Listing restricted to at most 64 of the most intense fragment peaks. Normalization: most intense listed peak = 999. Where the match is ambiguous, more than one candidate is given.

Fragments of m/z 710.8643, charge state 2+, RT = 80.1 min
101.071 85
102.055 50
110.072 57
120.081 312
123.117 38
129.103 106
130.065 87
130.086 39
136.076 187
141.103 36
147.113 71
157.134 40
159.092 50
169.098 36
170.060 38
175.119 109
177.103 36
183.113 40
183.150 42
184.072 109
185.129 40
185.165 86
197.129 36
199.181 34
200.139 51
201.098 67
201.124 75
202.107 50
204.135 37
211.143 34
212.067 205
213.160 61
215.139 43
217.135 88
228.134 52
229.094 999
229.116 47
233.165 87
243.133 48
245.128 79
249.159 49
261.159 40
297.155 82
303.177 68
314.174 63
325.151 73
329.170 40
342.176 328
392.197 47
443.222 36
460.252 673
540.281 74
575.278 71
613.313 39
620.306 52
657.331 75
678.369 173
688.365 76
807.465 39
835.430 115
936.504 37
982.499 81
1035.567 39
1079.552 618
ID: NNLPFFLDPSTR
Chance of being right: 99%
Other candidates: none found
Modifications: none
Formula: C65H97N17O19
Calculated mass: 1419.7147 Da
Intensity explained: 67%
Backbone bonds with an ion: 8 of 11
Source protein: Uncharacterized protein (Esi_0230_0012, D7FSA6)
Location: 72-83
Measured neutral mass: 1419.714 Da
Order not shown by the fragments: P9-T11
What each peak is: 120.08 [imm(F)]; 175.12 [y1]; 183.15 [internal-LP-CO]; 200.14 [internal-NL-CO]; 201.10 [a2]; 201.12 [internal-LD-CO]; 211.14 [internal-LP]; 212.07 [b2-NH3]; 217.14 [internal-PF-CO]; 228.13 [internal-NL]; 229.09 [b2]; 229.12 [internal-LD]; 233.17 [internal-FL-CO]; 245.13 [internal-PF]; 261.16 [internal-FL]; 325.15 [b3-NH3]; 342.18 [b3]; 392.20 [internal-PFF]; 443.22 [y4-NH3]; 460.25 [y4]; 540.28 [y9++]; 575.28 [y5]; 620.31 [internal-PFFLD]; 688.37 [y6]; 835.43 [y7]; 982.50 [y8]; 1079.55 [y9]

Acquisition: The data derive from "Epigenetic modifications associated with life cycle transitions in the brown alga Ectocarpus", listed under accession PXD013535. The analysed material came from Ectocarpus siliculosus. Experimental condition: strain: Ec32; material: histones from isolated nuclei; extract: acid-extracted histones, SDS-PAGE gel band, protease digest. The enzyme used for digestion was trypsin. The instrument in this experiment was Q Exactive HF-X; ions were fragmented by HCD.